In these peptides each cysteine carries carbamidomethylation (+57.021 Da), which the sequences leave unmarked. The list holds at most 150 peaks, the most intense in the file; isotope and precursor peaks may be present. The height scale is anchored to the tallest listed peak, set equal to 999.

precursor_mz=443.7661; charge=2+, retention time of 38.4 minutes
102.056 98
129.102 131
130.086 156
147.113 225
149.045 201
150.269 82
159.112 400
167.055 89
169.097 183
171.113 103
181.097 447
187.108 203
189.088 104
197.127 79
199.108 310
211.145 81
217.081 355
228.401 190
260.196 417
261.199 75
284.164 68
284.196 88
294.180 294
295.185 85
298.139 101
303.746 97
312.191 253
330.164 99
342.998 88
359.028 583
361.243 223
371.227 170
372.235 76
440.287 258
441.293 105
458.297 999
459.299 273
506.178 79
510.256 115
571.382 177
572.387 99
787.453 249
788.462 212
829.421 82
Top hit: VSELPTLK
Estimated confidence: very strong, 99%
Other candidates: n/a
PTMs: none
Molecular formula: C40H71N9O13
Calculated monoisotopic mass: 885.5171 Da
Explained intensity: 76%
Protein match: Trehalose 6-phosphate phosphatase (Tppl, Q9VM18)
Neutral mass: 885.518 Da
Residues whose order the peaks leave open: none
Annotated peaks: 102.056 immonium E | 129.102 y1-H2O | 130.086 y1-NH3 | 147.113 y1 | 159.112 a2 | 169.097 b2-H2O | 171.113 int(PT-CO) | 181.097 int(PT-H2O) | 187.108 b2 | 189.088 int(SE-CO) | 199.108 int(PT) | 211.145 int(LP) | 217.081 int(SE) | 260.196 y2 | 261.199 y2 iso1 | 294.180 int(LPT-H2O) | 295.185 int(LPT-H2O) iso1 | 298.139 b3-H2O | 312.191 int(LPT) | 330.164 int(SEL) | 361.243 y3 | 440.287 y4-H2O | 441.293 y4-H2O iso1 | 458.297 y4 | 459.299 y4 iso1 | 571.382 y5 | 572.387 y5 iso1 | 787.453 y7 | 788.462 y7 iso1

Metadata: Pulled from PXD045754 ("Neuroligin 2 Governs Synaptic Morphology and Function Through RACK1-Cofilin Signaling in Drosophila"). organism=Drosophila melanogaster. The sample: extract: affinity pull-down. Digestion: trypsin. Fragmentation was carried out by HCD, with Q Exactive as the instrument.